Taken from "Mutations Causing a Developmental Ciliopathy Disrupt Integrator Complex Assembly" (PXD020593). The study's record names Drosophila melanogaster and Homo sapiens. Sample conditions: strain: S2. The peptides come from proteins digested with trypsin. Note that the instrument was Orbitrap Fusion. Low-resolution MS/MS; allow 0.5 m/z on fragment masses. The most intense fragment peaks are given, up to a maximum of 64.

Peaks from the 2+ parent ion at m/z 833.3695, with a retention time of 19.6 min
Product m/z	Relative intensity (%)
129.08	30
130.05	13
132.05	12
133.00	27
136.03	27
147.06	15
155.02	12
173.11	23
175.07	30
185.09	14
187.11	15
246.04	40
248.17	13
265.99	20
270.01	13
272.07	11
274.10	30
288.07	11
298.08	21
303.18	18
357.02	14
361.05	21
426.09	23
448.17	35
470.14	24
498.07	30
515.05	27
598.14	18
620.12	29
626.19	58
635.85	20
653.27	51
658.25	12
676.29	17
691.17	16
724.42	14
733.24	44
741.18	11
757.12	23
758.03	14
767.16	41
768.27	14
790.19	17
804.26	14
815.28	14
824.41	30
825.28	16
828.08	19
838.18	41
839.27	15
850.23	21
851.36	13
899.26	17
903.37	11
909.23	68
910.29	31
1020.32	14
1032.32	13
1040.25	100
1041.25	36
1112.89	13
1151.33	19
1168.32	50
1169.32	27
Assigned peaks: {"y1 +R": 175.07, "y2 +L": 288.07, "y3 +C(cam)": 448.17, "y5 +GD": 620.12, "y6 +F": 767.16, "y7 +A": 838.18, "y8 +A": 909.23, "y9 +M": 1040.25, "y10 +Q": 1168.32, "y11^2 +H": 653.27, "y12^2 +C(cam)": 733.24, "b3 +SLC(cam)": 361.05, "b4 +H": 498.07, "b5 +Q": 626.19, "b6 +M": 757.12, "b7 +A": 828.08, "b8 +A": 899.26, "y2-18": 270.01, "y10-17": 1151.33, "a4": 470.14, "a5": 598.14, "parent-18^2": 824.41, "b6 iso1": 758.03, "y6 iso1": 768.27, "y7 iso1": 839.27, "y8 iso1": 910.29, "y9 iso1": 1041.25, "y10 iso1": 1169.32}
Suggested sequence: SLC(cam)HQMAAFGDC(cam)LR
Match confidence: 99%
Modified residues: carbamidomethylation on C3 and carbamidomethylation on C12 | Calculated monoisotopic mass: 1664.7222 Da | Error: +1.4 ppm | Matched intensity: 59% | Bonds covered: 11 of 13 | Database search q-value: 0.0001 | Observed mass: 1664.724 Da